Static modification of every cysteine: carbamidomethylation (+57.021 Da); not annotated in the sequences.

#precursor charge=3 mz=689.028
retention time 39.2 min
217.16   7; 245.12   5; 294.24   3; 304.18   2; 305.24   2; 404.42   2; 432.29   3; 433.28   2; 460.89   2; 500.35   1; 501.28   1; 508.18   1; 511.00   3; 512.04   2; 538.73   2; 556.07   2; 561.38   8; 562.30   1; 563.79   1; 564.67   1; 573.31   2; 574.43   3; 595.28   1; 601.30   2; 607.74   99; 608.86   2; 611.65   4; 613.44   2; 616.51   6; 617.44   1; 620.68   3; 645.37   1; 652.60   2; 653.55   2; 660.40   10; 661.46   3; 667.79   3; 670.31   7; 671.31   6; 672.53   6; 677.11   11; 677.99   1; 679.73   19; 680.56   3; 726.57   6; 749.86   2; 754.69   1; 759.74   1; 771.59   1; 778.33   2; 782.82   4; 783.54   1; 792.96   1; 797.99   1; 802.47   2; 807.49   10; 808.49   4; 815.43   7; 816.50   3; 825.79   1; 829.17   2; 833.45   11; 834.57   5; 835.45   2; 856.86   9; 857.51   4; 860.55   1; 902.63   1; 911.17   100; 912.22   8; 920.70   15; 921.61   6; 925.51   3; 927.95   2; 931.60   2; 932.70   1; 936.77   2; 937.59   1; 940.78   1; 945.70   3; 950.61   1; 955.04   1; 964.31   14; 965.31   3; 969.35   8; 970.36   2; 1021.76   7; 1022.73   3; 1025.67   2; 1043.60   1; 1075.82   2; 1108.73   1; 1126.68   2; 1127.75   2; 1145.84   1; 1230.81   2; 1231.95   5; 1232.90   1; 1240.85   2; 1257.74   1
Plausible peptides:
1) HSQ[+0.9840]FIGYPITLFVEKER, probability 0.40
2) HSQFIGYPITLFVEKER with an M+1 precursor, probability 0.35
Observed mass: 2064.062 Da
Marked peaks (best match): 304.18 -> y2 | 432.29 -> y3 | 561.38 -> y4 | 562.30 -> y4 isotope | 607.74 -> y10-H2O 2+ | 616.51 -> y10 2+ | 660.40 -> y5 | 661.46 -> y5 isotope | 726.57 -> y12 2+ | 807.49 -> y6 | 808.49 -> y6 isotope | 856.86 -> y14 2+ | 920.70 -> y7 | 921.61 -> y7 isotope | 964.31 -> y16 2+ | 1021.76 -> y8 | 1022.73 -> y8 isotope | 1231.95 -> y10 | 1232.90 -> y10 isotope

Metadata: The sample originates from Rattus norvegicus. Sample details: strain: Brown Norway; material: retina. The enzyme used for digestion was trypsin. The experiment used LTQ Orbitrap Velos as its mass spectrometer. The fragment scans are low resolution (about ±0.5 m/z).